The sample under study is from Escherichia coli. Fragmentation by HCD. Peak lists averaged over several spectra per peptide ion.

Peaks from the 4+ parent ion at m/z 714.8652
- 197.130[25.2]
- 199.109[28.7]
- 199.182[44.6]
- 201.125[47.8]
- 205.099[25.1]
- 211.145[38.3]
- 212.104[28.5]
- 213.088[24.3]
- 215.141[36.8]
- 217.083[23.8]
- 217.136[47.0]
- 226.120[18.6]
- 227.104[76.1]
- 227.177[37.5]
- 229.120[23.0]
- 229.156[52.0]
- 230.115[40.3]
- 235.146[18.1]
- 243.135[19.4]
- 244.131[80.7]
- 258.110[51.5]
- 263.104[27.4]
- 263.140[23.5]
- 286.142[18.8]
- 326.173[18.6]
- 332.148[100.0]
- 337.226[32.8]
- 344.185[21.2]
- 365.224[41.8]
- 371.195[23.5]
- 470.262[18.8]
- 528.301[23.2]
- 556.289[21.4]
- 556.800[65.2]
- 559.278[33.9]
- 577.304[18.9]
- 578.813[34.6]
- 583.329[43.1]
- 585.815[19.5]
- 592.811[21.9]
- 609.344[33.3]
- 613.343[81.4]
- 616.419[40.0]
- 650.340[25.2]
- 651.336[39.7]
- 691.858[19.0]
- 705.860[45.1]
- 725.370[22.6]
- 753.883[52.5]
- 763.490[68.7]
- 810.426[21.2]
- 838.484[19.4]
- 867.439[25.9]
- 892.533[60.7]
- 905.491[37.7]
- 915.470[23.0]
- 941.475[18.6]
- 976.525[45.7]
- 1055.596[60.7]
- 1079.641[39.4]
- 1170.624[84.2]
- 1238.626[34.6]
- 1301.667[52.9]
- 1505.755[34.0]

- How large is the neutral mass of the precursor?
  2855.432 Da, found by subtracting 1.00728 from the m/z and multiplying the difference by 4.

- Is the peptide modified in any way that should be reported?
  None to report.

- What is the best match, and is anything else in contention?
  GAELVIHNAAFDIGFMDYEFSLLKR, probability 0.99

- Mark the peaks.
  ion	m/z
y9	1170.624
y6	763.490
y7	892.533
y8	1055.596
y10	1301.667
b3	258.110
b10	976.525
a3	230.115
y5	616.419
y10++	651.336
b9	905.491
b12	1238.626
y12	1505.755
y14++	867.439
b4	371.195
y8++	528.301
y9++	585.815
y9-NH3++	577.304
b5	470.262
internal-DIG	286.142

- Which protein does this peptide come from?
  DNA polymerase III subunit epsilon (dnaQ, P03007), residues 92 to 116.